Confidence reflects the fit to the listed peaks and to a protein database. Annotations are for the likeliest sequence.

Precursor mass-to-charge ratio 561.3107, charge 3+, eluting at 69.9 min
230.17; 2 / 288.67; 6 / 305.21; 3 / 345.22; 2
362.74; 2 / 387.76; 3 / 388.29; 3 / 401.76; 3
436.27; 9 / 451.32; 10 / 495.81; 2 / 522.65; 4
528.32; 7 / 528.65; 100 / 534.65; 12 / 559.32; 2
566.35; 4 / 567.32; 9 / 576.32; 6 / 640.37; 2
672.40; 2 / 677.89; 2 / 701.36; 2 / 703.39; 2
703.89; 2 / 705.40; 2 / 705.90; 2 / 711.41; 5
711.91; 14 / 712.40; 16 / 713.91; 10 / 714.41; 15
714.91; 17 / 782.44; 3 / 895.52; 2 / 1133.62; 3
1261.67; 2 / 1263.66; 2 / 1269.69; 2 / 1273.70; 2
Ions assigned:
  451.32 y1
  566.35 y2
  288.67 b2^2
  345.22 b3^2
  401.76 b4^2
  782.44 y4-98
  895.52 y5-98
  559.32 b2-17
  672.40 b3-17
  436.27 b5-98^2
  1133.62 b7-98
  567.32 b7-98^2
  528.65 prec-98^3
  305.21 whole tag
Proposed peptide: [+304.2071]-RDILS[+79.9663]FDK[+304.2071] (confidence 0.99)
Mods: a TMTpro tag on the N-terminus, phosphorylation on S5 and a TMTpro tag on K8
Elemental formula: C60[13C]14H123N14[15N]4O23P
Share of listed intensity explained: 53%
Bond coverage: 5 of 7
Protein's organism: Homo sapiens
Order not fixed by the main ion series: R1-D2, S5-F6

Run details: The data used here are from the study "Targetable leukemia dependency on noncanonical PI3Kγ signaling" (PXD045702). Taxonomy: Homo sapiens. Sample conditions: extract: phosphopeptide enrichment (Fe-NTA). Protease used: trypsin. Instrument: Orbitrap Fusion Lumos; fragmentation: HCD.